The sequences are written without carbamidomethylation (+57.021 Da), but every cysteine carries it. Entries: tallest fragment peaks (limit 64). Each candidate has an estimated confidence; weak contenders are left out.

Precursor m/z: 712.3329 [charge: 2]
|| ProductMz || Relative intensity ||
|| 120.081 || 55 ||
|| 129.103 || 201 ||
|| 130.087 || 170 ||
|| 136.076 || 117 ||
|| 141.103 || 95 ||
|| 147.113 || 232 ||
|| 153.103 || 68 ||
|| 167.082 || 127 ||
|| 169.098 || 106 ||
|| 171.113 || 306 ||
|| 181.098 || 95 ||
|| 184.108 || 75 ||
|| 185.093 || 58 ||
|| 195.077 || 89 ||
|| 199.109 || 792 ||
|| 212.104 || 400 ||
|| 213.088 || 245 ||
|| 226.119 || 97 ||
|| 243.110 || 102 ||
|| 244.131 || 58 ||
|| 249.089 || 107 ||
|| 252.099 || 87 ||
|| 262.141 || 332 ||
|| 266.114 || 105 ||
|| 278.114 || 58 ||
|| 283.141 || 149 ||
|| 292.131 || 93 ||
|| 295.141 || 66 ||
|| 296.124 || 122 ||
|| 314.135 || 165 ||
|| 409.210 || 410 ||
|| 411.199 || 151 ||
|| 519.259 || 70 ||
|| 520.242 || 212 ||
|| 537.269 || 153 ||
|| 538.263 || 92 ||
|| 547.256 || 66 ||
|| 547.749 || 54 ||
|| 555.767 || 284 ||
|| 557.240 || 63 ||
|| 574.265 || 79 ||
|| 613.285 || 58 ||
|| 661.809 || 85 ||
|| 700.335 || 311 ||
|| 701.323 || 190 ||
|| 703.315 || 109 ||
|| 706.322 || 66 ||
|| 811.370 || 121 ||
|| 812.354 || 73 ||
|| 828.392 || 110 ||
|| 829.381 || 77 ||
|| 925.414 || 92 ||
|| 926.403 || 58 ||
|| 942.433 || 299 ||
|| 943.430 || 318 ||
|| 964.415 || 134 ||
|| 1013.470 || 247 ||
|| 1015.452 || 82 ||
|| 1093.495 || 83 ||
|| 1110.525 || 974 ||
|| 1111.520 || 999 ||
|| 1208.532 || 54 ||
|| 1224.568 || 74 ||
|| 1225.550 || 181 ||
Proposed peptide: TPN[Deamidated]PANQYQFDK
Confidence: 99%
Modifications: deamidation on N3
Elemental formula: C63H90N16O22
Bonds covered: 11 of 11
Organism: Homo sapiens
Neutral mass: 1422.651 Da
Residues the ladder does not order: none
Peak identities:
* 120.081 = imm F
* 129.103 = y(1)-18
* 130.087 = y(1)-17
* 136.076 = imm Y
* 141.103 = PA-28 internal
* 147.113 = y(1)
* 169.098 = PA internal
* 171.113 = a(2)
* 181.098 = b(2)-18
* 185.093 = PN[Deamidated]-28 internal
* 199.109 = b(2)
* 213.088 = PN[Deamidated] internal
* 243.110 = NQ internal
* 244.131 = y(2)-18
* 262.141 = y(2)
* 283.141 = PAN internal
* 292.131 = QY internal
* 296.124 = b(3)-18
* 314.135 = b(3)
* 409.210 = y(3)
* 411.199 = PANQ internal
* 519.259 = y(4)-18
* 520.242 = y(4)-17
* 537.269 = y(4)
* 547.256 = y(9)-17(2+)
* 555.767 = y(9)(2+)
* 574.265 = PANQY internal
* 613.285 = y(10)(2+)
* 661.809 = y(11)(2+)
* 700.335 = y(5)
* 706.322 = b(7)-18
* 811.370 = y(6)-17
* 828.392 = y(6)
* 925.414 = y(7)-17
* 942.433 = y(7)
* 943.430 = y(7) iso1
* 1013.470 = y(8)
* 1015.452 = b(9)
* 1093.495 = y(9)-17
* 1110.525 = y(9)
* 1111.520 = y(9) iso1
* 1208.532 = y(10)-17
* 1225.550 = y(10)

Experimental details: The sample material stems from Homo sapiens. Protease for the digest: trypsin. Peptides were fragmented with HCD.